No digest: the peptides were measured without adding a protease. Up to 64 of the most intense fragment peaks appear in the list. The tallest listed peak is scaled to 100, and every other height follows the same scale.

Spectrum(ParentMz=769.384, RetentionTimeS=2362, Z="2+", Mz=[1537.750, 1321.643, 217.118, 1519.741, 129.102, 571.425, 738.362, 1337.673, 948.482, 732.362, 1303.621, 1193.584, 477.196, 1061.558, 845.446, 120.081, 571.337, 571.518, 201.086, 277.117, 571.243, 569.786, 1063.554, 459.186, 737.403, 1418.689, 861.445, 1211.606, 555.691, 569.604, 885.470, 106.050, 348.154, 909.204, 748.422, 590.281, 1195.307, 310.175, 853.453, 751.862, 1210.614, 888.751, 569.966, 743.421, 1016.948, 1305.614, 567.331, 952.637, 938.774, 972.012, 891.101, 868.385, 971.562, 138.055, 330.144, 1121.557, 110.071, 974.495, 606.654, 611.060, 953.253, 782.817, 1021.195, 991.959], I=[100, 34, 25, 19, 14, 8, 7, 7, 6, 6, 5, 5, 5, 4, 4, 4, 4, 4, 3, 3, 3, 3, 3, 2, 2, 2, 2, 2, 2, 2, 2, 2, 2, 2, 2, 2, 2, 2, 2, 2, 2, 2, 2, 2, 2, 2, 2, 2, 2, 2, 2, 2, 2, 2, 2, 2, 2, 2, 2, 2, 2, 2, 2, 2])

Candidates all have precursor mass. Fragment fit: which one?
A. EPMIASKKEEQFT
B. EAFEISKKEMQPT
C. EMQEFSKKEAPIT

Selected: B, EAFEISKKEMQPT.

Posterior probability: 99%
Peak annotations: p (1537.750), b11 (1321.643), y2 (217.118), y11 (1337.673), y8 (948.482), b11-H2O (1303.621), b10 (1193.584), b4 (477.196), y9 (1061.558), imm(F) (120.081), b2 (201.086), b4-H2O (459.186), b12 (1418.689), y7 (861.445), b3 (348.154), b5 (590.281), b3-H2O (330.144)